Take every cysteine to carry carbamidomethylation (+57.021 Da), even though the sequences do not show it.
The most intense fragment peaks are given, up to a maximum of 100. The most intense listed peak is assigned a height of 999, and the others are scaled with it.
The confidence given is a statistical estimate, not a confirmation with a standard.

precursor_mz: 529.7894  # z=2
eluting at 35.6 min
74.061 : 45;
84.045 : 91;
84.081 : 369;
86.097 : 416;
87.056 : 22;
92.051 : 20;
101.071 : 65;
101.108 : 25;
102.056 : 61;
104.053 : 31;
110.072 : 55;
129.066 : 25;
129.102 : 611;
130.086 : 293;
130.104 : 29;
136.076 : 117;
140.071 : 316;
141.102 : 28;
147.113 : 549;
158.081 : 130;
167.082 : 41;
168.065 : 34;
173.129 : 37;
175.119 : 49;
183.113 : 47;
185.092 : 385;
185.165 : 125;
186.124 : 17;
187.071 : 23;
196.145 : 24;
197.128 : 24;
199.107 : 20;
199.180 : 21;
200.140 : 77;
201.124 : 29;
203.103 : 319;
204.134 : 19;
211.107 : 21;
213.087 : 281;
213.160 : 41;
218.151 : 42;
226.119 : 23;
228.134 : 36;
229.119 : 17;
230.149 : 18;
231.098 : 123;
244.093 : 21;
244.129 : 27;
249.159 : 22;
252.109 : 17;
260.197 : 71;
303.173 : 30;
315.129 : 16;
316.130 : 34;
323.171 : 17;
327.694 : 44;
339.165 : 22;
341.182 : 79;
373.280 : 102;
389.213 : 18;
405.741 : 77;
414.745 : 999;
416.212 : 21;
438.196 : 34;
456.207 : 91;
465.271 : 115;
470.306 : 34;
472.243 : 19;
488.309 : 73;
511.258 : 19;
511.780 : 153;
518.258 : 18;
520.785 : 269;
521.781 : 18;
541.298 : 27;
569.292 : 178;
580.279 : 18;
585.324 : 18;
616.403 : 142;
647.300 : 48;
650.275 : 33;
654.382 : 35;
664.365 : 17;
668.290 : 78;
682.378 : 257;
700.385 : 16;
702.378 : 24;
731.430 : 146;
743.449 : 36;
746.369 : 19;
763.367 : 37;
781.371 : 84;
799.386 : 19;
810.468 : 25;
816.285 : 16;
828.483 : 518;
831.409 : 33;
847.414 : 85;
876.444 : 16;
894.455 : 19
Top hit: ETPDKDLIK
Match confidence: 99%
Molecular formula: C46H79N11O17
Calculated monoisotopic mass: 1057.5655 Da
Error: -1.2 ppm
Explained intensity: 69%
Bonds covered: 8 of 8
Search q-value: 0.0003
Protein match: SAM family protein (PBR_1676, D8DVR8)
Location: 227-235
Protein's organism: Segatella baroniae
Neutral mass: 1057.564 Da
Order not shown by the fragments: none
What each peak is: 147.11 y1 +K, 260.20 y2 +I, 373.28 y3 +L, 488.31 y4 +D, 616.40 y5 +K, 731.43 y6 +D, 828.48 y7 +P, 414.75 y7^2+, 465.27 y8^2+ +T, 231.10 b2 +ET, 799.39 b7, 129.10 y1-H2O, 130.09 y1-NH3, 810.47 y7-H2O, 405.74 y7-H2O^2+, 213.09 b2-H2O, 668.29 b6-H2O, 781.37 b7-H2O, 894.46 b8-H2O, 102.06 a1, 203.10 a2, 520.79 prec-H2O^2+, 199.11 internal-TP, 201.12 internal-DL-CO, 229.12 internal-DL, 244.13 internal-DK, 341.18 internal-PDK, 456.21 internal-PDKD, 472.24 internal-DKDL, 569.29 internal-PDKDL, 682.38 internal-PDKDLI, 74.06 imm T, 84.05 imm E-H2O, 84.08 imm K-NH3, 86.10 imm L/I, 101.11 imm K

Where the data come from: The sample was obtained from Segatella baroniae B14. Experimental condition: strain: B14; material: cells; medium: M2-B. The peptides come from proteins digested with trypsin. MS instrument: Q Exactive HF | fragmentation: HCD.